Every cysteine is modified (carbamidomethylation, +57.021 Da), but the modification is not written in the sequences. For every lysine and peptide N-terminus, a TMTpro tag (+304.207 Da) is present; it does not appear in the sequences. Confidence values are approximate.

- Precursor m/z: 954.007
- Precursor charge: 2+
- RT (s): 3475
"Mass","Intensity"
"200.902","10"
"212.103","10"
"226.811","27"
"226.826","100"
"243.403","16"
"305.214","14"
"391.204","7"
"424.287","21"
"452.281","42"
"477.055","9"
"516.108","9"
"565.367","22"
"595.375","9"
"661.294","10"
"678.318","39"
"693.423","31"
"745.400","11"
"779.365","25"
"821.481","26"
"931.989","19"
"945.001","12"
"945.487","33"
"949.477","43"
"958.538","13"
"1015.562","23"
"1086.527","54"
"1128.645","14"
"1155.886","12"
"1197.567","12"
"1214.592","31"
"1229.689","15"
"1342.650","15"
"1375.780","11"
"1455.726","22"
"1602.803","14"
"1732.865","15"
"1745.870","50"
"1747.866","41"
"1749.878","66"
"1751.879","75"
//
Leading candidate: FLQQHGITPNYER
Estimated confidence: near certain
Theoretical neutral mass: 1906.0022 Da | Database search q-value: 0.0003 | Organism: Bdellovibrio bacteriovorus | Precursor neutral mass: 1905.999 Da | Order not fixed by the main ion series: P9-R13
Interpreted peaks:
y9: 1086.527
y8: 949.477
b1: 452.281
y5: 678.318
parent-NH3++: 945.487
y10: 1214.592
b3: 693.423
b4: 821.481
y6: 779.365
b6: 1015.562
b2: 565.367
y12: 1455.726
a1: 424.287
y11: 1342.650
b8: 1229.689
whole tag: 305.214
b7: 1128.645
b5: 958.538
y10-NH3: 1197.567
parent-H2O++: 945.001
internal PN: 212.103
y5-NH3: 661.294

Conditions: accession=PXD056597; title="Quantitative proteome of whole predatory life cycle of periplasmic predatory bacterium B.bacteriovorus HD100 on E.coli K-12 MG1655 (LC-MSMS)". The sample under study is from Bdellovibrio bacteriovorus HD100. Conditions of this sample: strain: HD100 and K-12 MG1655; material: cell pellet; genotype: wild type; medium: Ca/HEPES buffer. Proteins were proteolysed with trypsin. MS/MS acquired on Orbitrap Fusion Lumos.